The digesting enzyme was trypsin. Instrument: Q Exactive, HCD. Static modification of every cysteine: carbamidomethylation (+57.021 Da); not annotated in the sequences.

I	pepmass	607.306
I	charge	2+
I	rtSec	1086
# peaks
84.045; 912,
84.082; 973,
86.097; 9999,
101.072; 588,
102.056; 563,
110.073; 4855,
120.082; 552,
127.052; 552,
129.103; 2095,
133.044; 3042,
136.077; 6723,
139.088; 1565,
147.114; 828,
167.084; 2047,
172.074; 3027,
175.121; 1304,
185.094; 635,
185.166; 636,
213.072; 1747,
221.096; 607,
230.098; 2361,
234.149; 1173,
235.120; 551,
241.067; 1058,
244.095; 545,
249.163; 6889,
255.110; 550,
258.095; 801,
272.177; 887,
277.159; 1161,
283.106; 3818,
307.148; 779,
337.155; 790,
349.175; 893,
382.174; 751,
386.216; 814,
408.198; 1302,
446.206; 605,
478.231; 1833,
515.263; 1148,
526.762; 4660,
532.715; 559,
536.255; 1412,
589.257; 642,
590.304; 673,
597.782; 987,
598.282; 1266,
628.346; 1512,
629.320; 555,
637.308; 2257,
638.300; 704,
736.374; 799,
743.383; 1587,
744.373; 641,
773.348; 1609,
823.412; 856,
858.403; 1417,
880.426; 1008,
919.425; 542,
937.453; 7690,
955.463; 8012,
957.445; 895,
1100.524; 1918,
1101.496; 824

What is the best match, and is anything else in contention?
1) IYGGSVTGATCK	confident, 99%

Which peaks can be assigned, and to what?
y1	147.114
y2	307.148
y3	408.198
y5	536.255
y6	637.308
y7	736.374
y8	823.412
y9	880.426
y10	937.453
y11	1100.524
b2	277.159
b5	478.231
y1-H2O	129.103
y10-H2O	919.425
a2	249.163
YG internal	221.096
imm. K-NH3	84.082
imm. L/I	86.097
imm. C(cam)	133.044
imm. Y	136.077

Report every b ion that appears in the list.
b2 and b5.

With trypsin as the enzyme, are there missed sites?
None.